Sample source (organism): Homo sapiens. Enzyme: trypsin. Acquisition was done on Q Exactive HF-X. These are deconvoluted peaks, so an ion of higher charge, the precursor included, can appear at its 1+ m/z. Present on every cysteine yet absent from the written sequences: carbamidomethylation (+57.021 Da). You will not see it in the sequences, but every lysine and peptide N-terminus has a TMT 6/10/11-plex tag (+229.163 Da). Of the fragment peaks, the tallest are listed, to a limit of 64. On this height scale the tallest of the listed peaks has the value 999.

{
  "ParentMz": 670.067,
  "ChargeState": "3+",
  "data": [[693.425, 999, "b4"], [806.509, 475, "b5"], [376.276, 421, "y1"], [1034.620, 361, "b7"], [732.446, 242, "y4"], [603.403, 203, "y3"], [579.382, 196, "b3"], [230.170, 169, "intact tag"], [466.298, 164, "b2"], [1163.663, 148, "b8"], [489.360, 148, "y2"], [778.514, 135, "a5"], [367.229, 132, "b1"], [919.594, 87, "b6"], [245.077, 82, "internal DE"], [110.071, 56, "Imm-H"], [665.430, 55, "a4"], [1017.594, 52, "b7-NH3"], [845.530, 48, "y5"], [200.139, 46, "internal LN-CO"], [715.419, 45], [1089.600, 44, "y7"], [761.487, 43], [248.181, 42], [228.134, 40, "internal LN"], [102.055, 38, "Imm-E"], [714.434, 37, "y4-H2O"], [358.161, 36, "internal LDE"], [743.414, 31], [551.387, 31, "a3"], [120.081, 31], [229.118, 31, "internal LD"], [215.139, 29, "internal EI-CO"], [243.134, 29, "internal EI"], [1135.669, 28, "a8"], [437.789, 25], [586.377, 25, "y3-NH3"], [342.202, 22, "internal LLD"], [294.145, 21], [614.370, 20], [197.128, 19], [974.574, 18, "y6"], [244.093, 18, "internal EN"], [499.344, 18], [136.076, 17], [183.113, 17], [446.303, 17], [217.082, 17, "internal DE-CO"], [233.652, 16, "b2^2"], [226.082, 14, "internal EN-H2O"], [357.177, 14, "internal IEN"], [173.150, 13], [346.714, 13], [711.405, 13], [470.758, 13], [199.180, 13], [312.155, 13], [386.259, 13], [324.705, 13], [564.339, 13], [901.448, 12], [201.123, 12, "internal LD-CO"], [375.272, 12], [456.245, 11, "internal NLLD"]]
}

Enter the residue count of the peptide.
It has 13 residues.

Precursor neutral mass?
2007.179 Da, from (m/z − 1.00728) × 3.

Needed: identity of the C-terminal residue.
K, that is, lysine.

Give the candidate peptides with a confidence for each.
- HVLNLLDEIENIK, 99%

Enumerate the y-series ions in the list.
y1, y2, y3, y4, y5, y6 and y7.

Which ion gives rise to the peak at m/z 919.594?
That's b6 at m/z 919.594, in other words the first 6 residues (HVLNLL), charge 1+.

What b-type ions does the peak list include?
b1, b2, b3, b4, b5, b6, b7 and b8.

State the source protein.
Exocyst complex component 4 (EXOC4, Q96A65), residues 123 to 135.